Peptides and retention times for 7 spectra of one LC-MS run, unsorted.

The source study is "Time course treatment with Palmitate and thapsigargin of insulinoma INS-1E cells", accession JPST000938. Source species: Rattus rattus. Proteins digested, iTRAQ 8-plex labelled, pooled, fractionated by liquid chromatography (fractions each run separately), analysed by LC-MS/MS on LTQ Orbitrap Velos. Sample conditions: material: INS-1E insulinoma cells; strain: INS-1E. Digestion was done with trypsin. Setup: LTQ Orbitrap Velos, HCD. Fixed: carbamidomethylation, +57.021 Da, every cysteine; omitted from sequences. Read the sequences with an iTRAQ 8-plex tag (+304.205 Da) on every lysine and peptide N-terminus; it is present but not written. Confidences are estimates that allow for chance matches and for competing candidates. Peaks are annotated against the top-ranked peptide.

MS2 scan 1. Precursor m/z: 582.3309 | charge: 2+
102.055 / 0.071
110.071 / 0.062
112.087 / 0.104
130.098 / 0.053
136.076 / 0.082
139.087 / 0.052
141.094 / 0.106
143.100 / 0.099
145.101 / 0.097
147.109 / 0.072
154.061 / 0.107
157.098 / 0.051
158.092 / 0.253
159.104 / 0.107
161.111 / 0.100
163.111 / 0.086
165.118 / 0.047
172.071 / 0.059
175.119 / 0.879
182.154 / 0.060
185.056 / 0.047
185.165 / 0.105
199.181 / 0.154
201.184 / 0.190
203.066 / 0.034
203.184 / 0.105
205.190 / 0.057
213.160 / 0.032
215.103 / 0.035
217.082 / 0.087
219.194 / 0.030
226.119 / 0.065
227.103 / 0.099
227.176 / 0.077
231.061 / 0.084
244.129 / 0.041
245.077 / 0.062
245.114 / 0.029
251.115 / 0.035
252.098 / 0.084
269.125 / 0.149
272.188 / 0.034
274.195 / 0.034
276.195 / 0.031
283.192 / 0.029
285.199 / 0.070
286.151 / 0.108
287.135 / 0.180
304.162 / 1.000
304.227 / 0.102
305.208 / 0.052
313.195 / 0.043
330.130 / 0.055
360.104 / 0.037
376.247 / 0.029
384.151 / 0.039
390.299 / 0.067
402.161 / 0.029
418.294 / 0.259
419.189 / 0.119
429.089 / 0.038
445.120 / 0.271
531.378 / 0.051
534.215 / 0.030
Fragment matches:
ion	m/z
imm. E	102.06
imm. R-17	112.09
y(1)-17	158.09
y(1)	175.12
int. LV-28	185.17
int. DD-28	203.07
int. LV	213.16
int. VD	215.10
int. DE-28	217.08
int. DD	231.06
int. DE	245.08
y(2)-18	286.15
y(2)-17	287.14
y(2)	304.16
intact tag	305.21
int. VDD	330.13
int. DDE	360.10
a(1)	390.30
y(3)-17	402.16
b(1)	418.29
y(3)	419.19
b(2)	531.38
y(4)	534.22
Likeliest peptide: LLVDDER (99%)
Retention time: 46.2 min

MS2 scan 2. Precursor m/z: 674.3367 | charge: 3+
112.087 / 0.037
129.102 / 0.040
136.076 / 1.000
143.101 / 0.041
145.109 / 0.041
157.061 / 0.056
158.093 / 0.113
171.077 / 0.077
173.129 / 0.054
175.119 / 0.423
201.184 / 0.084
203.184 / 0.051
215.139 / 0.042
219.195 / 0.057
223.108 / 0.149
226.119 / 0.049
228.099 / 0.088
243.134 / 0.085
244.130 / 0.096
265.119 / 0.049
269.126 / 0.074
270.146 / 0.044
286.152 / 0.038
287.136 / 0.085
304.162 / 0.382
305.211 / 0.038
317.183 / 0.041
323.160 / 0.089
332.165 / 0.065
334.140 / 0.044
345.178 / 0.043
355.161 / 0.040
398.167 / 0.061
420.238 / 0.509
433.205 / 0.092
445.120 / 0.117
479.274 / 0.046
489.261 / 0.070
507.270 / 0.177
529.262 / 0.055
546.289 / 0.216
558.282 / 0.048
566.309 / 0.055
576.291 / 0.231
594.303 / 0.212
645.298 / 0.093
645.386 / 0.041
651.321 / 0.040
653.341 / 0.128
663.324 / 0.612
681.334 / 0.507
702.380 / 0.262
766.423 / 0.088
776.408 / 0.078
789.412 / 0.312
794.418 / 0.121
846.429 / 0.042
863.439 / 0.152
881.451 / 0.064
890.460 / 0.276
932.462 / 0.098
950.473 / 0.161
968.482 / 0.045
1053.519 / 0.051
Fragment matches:
ion	m/z
imm. R-17	112.09
imm. Y	136.08
y(1)-17	158.09
y(1)	175.12
int. LE-28	215.14
int. SGV-18	226.12
int. LE	243.13
int. SGV	244.13
int. YT	265.12
y(2)-18	286.15
y(2)-17	287.14
y(2)	304.16
intact tag	305.21
int. TSGV	345.18
b(1)	420.24
y(3)	433.21
a(2)	479.27
b(2)-18	489.26
b(2)	507.27
y(4)-17	529.26
y(4)	546.29
a(3)	566.31
b(3)-18	576.29
b(3)	594.30
a(4)	653.34
b(4)-18	663.32
b(4)	681.33
y(6)	702.38
a(5)	766.42
b(5)-18	776.41
y(7)	789.41
b(5)	794.42
b(6)-18	863.44
b(6)	881.45
y(8)	890.46
b(7)-18	950.47
b(7)	968.48
y(9)	1053.52
Likeliest peptide: DSSSLSSYTSGVLEER (99%)
Retention time: 62.3 min

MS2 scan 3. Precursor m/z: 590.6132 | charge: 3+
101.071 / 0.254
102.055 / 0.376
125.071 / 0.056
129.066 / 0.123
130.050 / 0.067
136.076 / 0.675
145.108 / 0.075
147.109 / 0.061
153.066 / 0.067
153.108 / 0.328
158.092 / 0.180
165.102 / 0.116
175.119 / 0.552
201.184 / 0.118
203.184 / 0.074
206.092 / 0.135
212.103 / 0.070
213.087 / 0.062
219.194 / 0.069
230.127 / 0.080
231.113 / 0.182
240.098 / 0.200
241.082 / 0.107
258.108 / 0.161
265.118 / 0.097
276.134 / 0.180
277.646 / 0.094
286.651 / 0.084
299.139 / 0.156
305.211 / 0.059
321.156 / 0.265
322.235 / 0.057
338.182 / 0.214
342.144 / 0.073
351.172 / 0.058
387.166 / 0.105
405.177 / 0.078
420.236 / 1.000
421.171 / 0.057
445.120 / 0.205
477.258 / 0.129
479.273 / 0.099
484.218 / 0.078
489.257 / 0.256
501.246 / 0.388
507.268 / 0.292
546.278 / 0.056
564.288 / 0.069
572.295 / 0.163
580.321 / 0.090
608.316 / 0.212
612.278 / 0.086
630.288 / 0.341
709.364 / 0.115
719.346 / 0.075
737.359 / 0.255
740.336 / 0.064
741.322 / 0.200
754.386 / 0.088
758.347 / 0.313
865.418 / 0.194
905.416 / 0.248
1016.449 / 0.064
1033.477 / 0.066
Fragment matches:
ion	m/z
imm. Q	101.07
imm. E	102.06
imm. Y	136.08
y(1)-17	158.09
y(1)	175.12
int. EQ-18	240.10
int. EQ	258.11
int. QF	276.13
intact tag	305.21
y(2)-17	321.16
y(2)	338.18
int. EQF-18	387.17
int. EQF	405.18
b(1)	420.24
int. QEY	421.17
a(2)	479.27
y(3)-17	484.22
b(2)-18	489.26
y(3)	501.25
b(2)	507.27
a(3)	580.32
b(3)	608.32
y(4)-18	612.28
y(4)	630.29
a(4)	709.36
b(4)-18	719.35
b(4)	737.36
y(5)-18	740.34
y(5)-17	741.32
y(5)	758.35
b(5)	865.42
y(6)	905.42
y(7)-17	1016.45
y(7)	1033.48
Likeliest peptide: DSTEQFQEYYR (99%)
Retention time: 51.1 min

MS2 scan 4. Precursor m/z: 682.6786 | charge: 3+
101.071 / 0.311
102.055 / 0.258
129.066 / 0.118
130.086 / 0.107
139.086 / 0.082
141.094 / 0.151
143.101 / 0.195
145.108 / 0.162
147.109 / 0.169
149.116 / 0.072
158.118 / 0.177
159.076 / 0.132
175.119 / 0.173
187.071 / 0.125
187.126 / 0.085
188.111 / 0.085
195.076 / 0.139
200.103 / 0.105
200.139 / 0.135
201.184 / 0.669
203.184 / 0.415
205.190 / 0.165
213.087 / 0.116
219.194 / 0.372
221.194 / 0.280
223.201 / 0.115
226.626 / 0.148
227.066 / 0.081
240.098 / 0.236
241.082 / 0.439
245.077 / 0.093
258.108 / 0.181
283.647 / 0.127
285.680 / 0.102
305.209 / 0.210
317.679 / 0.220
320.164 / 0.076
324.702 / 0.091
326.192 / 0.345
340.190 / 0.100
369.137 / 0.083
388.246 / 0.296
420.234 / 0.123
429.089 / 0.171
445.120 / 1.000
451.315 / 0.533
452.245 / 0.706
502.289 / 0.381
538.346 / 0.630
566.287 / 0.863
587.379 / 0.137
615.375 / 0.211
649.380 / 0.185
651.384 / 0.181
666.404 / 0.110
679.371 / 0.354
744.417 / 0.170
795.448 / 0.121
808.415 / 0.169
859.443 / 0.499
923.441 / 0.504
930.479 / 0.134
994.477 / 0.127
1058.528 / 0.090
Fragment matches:
ion	m/z
imm. Q	101.07
imm. E	102.06
intact tag	305.21
y(3)-18(2+)	324.70
y(1)	451.32
b(1)	452.25
b(2)-64	502.29
y(2)	538.35
b(2)	566.29
b(3)-64	615.38
y(3)-17	649.38
y(3)	666.40
b(3)	679.37
b(4)-64	744.42
y(4)	795.45
b(4)	808.42
b(5)-64	859.44
b(5)	923.44
b(6)-64	930.48
b(6)	994.48
b(7)-64	1058.53
Likeliest peptide: M[+15.9949]NIEDAQEEQSK (99%)
Retention time: 16.9 min

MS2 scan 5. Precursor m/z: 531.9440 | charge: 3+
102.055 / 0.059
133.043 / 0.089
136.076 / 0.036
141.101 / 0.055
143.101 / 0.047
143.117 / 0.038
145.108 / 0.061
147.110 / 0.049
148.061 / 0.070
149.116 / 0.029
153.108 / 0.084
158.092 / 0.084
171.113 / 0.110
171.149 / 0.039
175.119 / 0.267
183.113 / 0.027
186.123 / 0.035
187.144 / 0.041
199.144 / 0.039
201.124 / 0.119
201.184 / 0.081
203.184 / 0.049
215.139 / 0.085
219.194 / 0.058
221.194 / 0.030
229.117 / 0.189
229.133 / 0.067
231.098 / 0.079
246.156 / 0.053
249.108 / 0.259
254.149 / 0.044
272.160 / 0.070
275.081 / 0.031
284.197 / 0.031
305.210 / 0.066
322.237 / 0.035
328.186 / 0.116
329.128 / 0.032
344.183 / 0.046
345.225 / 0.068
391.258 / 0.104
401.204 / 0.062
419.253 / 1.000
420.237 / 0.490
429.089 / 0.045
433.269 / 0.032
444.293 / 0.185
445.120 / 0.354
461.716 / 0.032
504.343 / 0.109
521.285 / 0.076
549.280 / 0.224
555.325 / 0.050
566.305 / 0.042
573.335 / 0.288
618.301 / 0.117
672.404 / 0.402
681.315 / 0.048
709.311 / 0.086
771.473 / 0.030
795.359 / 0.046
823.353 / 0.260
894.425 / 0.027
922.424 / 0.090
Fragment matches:
ion	m/z
imm. E	102.06
imm. C(cam)	133.04
int. VA-28	143.12
y(1)-17	158.09
int. VA	171.11
int. VV-28	171.15
y(1)	175.12
int. VV	199.14
int. VE-28	201.12
int. VE	229.12
y(2)	246.16
int. CN	275.08
intact tag	305.21
int. VVE	328.19
y(3)	345.23
b(1)	420.24
y(4)	444.29
a(2)	521.29
b(2)	549.28
y(5)-18	555.33
y(5)	573.34
y(6)	672.40
a(3)	681.32
b(3)	709.31
y(7)	771.47
a(4)	795.36
b(4)	823.35
a(5)	894.43
b(5)	922.42
Likeliest peptide: DECNVVEVVAR (99%)
Retention time: 52.2 min

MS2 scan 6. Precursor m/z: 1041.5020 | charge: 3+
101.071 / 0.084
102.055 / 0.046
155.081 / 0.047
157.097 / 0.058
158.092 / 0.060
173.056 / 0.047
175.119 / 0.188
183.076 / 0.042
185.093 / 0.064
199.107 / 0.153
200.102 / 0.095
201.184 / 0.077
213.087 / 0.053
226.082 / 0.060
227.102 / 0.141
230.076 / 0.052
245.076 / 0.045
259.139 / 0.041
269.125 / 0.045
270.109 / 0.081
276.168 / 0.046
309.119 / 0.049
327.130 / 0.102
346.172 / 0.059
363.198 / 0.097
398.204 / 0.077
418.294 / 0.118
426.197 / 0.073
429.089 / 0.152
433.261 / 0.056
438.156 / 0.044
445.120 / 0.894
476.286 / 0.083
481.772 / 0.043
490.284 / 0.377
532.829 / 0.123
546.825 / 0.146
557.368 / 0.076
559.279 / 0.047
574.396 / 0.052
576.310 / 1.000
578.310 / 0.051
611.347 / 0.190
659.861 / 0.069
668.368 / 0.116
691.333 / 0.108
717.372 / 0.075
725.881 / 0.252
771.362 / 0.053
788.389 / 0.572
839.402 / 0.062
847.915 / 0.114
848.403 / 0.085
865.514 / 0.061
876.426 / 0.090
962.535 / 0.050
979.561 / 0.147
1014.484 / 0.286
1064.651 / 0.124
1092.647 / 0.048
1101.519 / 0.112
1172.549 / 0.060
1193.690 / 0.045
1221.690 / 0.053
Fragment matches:
ion	m/z
imm. Q	101.07
imm. E	102.06
int. GV	157.10
y(1)-17	158.09
int. DG	173.06
y(1)	175.12
int. SP	185.09
int. PE-28	199.11
int. AQ	200.10
int. PD	213.09
int. PE	227.10
int. ND	230.08
int. DE	245.08
y(2)-17	259.14
int. PDG	270.11
y(2)	276.17
int. PDGG	327.13
y(7)(2+)	346.17
y(3)	363.20
b(1)	418.29
int. PDGGV	426.20
b(4)(2+)	433.26
b(5)-17(2+)	481.77
b(5)(2+)	490.28
b(6)(2+)	546.83
b(2)-17	557.37
y(6)-17	559.28
b(2)	574.40
y(6)	576.31
b(7)(2+)	611.35
b(8)-17(2+)	659.86
b(8)(2+)	668.37
y(7)	691.33
b(9)-17(2+)	717.37
b(9)(2+)	725.88
y(8)-17	771.36
y(8)	788.39
b(11)-17(2+)	839.40
b(11)(2+)	847.92
b(11)(2+)+i	848.40
b(4)	865.51
b(12)(2+)	876.43
b(5)-17	962.54
b(5)	979.56
y(10)	1014.48
a(6)	1064.65
b(6)	1092.65
y(11)	1101.52
y(12)	1172.55
a(7)	1193.69
b(7)	1221.69
Likeliest peptide: LRYQNLENDEDGAQASPEPDGGVSTR (99%)
Retention time: 50.2 min

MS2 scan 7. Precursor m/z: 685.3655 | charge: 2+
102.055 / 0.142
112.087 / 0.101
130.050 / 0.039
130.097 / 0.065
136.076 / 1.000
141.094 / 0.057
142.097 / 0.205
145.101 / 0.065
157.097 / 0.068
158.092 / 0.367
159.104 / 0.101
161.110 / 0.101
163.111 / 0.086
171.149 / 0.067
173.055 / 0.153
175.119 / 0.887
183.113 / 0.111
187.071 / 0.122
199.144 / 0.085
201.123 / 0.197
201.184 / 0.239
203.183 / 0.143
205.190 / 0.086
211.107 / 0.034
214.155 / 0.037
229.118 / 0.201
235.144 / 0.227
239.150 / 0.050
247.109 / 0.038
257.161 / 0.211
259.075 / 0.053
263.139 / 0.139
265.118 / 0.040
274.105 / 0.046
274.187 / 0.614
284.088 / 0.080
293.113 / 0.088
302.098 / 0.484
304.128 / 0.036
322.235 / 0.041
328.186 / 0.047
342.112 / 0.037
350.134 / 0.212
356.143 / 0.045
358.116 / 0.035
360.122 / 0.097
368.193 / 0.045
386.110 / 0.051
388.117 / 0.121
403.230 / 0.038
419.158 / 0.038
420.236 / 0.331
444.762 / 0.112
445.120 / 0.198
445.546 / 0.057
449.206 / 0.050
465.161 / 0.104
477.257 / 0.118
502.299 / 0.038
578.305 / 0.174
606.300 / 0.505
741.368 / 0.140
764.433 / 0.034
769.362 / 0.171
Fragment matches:
ion	m/z
imm. E	102.06
imm. R-17	112.09
imm. Y	136.08
y(1)-17	158.09
int. VV-28	171.15
y(1)	175.12
int. GE	187.07
int. VV	199.14
int. VE-28	201.12
int. VE-18	211.11
int. VE	229.12
int. YV-28	235.14
y(2)-17	257.16
int. YV	263.14
int. EY-28	265.12
y(2)	274.19
int. EY	293.11
int. VVE	328.19
int. GEY	350.13
y(3)	403.23
b(1)	420.24
int. GEYV	449.21
b(2)	477.26
y(4)	502.30
a(3)	578.31
b(3)	606.30
a(4)	741.37
y(6)	764.43
b(4)	769.36
Likeliest peptide: DGEYVVEVR (99%)
Retention time: 45.2 min